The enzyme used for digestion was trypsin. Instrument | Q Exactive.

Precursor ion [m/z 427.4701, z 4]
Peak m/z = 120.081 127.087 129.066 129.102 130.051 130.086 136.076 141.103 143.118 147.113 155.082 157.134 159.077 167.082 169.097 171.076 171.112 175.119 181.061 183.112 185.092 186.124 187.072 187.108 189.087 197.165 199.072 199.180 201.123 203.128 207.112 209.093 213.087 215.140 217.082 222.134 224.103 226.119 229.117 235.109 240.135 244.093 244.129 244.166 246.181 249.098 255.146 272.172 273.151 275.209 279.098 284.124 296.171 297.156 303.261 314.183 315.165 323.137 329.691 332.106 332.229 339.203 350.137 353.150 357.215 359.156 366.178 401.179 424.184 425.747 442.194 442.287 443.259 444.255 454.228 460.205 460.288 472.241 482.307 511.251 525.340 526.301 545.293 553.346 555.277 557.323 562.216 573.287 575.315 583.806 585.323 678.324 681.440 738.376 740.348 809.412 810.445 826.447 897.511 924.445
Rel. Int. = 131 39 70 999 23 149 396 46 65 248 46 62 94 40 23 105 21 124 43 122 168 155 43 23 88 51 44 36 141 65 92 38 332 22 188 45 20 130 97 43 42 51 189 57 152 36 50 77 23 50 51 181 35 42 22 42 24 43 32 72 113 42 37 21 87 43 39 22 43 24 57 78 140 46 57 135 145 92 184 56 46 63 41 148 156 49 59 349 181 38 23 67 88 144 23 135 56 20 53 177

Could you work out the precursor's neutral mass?
1705.851 Da, obtained as 4 × (m/z − 1.00728).

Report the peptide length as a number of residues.
15 residues.

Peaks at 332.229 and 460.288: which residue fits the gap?
The step is 128.059; glutamine (Q) has residue mass 128.059 and matches it.

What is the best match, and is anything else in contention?
TDDKIIPDAYDQGKK
Assignment confidence: almost certain
Competing matches: none in contention

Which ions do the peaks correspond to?
129.102 (y1-H2O); 130.086 (y1-NH3); 136.076 (imm(Y)); 147.113 (y1); 189.087 (a2); 199.072 (b2-H2O); 217.082 (b2); 222.134 (y4-NH3^2); 275.209 (y2); 284.124 (PDA internal); 314.183 (QGK internal); 332.106 (b3); 332.229 (y3); 350.137 (DAY internal); 357.215 (DKI internal); 359.156 (DDK internal); 442.194 (b4-H2O); 443.259 (y4-NH3); 460.205 (b4); 460.288 (y4); 472.241 (DDKI internal); 511.251 (y9^2); 545.293 (a5); 555.277 (b5-H2O); 562.216 (PDAYD internal); 573.287 (b5); 575.315 (y5); 738.376 (y6); 809.412 (y7); 924.445 (y8)

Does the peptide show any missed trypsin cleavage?
2, C-terminal to K4 and K14.

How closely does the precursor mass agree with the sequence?
The calculated m/z comes out at 427.4703, for an error of -0.6 ppm.

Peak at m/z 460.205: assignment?
The identity of the m/z 460.205 peak is b4: the first 4 residues (TDDK), charge 1+.